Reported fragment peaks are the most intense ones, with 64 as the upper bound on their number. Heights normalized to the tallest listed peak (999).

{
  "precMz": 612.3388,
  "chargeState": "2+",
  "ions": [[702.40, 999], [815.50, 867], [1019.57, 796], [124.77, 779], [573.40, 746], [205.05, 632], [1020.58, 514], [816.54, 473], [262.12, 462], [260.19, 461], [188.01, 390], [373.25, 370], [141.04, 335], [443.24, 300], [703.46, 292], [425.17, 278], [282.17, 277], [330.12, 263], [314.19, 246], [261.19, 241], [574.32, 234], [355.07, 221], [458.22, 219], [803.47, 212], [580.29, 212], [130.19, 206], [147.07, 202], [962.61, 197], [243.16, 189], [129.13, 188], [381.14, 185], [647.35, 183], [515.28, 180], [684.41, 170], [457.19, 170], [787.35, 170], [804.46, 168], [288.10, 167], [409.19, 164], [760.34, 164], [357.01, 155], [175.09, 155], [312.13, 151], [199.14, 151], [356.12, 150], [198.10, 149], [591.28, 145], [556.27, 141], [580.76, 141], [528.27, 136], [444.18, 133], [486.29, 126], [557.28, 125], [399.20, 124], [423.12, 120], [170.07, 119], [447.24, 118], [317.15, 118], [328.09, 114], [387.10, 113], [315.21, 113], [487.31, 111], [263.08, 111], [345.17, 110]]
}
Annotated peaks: 147.07 is y1; 260.19 is y2; 373.25 is y3; 486.29 is y4; 573.40 is y5; 702.40 is y6; 815.50 is y7; 962.61 is y8; 1019.57 is y9; 205.05 is b2; 262.12 is b3; 409.19 is b4; 129.13 is y1-H2O; 243.16 is y2-NH3; 684.41 is y6-H2O; 381.14 is a4; 574.32 is y5 M+1; 703.46 is y6 M+1; 816.54 is y7 M+1; 1020.58 is y9 M+1
Potential peptides:
1. GM(ox)GFLESLLLK: high
Modified residues: oxidation on M2
Elemental formula: C56H94N12O16S
Matched intensity: 50%
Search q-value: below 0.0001
Measured neutral mass: 1222.663 Da

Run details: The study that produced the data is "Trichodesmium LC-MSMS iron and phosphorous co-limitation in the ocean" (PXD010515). The sample comes from Trichodesmium erythraeum IMS101. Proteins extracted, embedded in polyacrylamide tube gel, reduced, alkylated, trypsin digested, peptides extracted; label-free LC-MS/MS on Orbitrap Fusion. Sample details: strain: IMS101. The sample was digested using trypsin. The mass spectrometer used for acquisition was Orbitrap Fusion. MS2 resolution: low (0.5 m/z tolerance).